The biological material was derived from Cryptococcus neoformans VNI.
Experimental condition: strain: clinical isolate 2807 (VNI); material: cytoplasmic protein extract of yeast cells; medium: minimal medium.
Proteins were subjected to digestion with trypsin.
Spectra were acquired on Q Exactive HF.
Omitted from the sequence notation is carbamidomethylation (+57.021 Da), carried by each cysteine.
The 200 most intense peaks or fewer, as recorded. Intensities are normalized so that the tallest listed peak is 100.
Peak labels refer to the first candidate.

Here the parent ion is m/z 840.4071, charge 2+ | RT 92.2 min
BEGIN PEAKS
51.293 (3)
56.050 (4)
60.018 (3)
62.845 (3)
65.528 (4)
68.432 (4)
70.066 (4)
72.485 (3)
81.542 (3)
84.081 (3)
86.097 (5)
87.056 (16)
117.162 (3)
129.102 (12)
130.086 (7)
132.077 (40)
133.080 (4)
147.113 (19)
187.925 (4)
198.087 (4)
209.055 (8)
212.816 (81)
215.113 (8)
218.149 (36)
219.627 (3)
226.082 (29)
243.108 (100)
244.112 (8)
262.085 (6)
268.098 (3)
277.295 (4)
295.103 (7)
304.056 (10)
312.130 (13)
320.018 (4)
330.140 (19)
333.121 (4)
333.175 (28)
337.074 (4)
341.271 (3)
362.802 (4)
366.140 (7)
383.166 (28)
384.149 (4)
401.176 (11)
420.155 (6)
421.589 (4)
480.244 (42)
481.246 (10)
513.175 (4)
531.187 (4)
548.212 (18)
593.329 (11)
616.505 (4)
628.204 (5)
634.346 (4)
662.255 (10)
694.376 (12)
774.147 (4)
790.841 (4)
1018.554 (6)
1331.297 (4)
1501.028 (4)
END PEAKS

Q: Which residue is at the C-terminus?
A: It is lysine (K).

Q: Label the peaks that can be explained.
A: 147.113 y1+, 218.149 y2+, 333.175 y3+, 480.244 y4+, 593.329 y5+, 694.376 y6+, 1018.554 y9+, 243.108 b2+, 330.140 b3+, 401.176 b4+, 548.212 b5+, 662.255 b6+, 129.102 y1-H2O+, 130.086 y1-NH3+, 226.082 b2-NH3+, 312.130 b3-H2O+, 383.166 b4-H2O+, 384.149 b4-NH3+, 531.187 b5-NH3+, 87.056 a1+, 215.113 a2+, 262.085 int(M(+15.99)N), 333.121 int(AM(+15.99)N), 420.155 int(SAM(+15.99)N), 70.066 imm. P, 84.081 imm. K-NH3, 86.097 imm. L/I, 244.112 b2+ M+1, 481.246 y4+ M+1

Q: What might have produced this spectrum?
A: {"NQSAM(+15.99)NPLNTIFDAK": "99%"}

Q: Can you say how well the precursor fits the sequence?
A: Expected m/z 840.4065; deviation +0.7 ppm.

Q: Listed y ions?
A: y1, y2, y3, y4, y5, y6 and y9.

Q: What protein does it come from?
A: non-chaperonin molecular chaperone ATPase (CNAG_00334, J9VEL7), residues 61 to 75.

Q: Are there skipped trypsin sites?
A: No, none.